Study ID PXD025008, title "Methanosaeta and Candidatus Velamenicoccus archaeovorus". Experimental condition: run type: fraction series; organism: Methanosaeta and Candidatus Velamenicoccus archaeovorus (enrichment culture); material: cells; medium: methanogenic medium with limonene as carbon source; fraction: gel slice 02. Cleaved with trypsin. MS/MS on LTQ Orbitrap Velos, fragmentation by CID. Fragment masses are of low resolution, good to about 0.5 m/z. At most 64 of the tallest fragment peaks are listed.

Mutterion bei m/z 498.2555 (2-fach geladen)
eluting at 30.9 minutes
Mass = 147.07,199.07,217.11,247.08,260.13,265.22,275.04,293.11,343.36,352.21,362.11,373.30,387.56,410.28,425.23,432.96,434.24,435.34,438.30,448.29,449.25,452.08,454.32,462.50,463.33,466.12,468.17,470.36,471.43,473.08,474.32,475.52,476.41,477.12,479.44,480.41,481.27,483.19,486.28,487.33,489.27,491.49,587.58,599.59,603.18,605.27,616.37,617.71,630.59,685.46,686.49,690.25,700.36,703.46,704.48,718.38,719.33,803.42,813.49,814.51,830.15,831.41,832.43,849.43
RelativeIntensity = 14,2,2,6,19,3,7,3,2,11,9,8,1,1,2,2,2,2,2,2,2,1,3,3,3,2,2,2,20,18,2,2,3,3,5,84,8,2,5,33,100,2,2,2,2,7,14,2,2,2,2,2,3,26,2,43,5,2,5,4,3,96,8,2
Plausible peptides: {"EYSENLIK": "high"}
Chemical formula: C44H70N10O16 | Precursor mass error: -0.7 ppm | Bond coverage: 6 of 7 | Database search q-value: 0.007 | Precursor neutral mass: 994.496 Da
Annotation: 147.07 (y1); 260.13 (y2); 373.30 (y3); 487.33 (y4); 616.37 (y5); 703.46 (y6); 293.11 (b2); 470.36 (y4-NH3); 685.46 (y6-H2O); 275.04 (b2-H2O); 362.11 (b3-H2O); 605.27 (b5-H2O); 718.38 (b6-H2O); 831.41 (b7-H2O); 265.22 (a2); 352.21 (a3 or y6^2+); 489.27 (p-H2O^2+); 704.48 (y6 13C)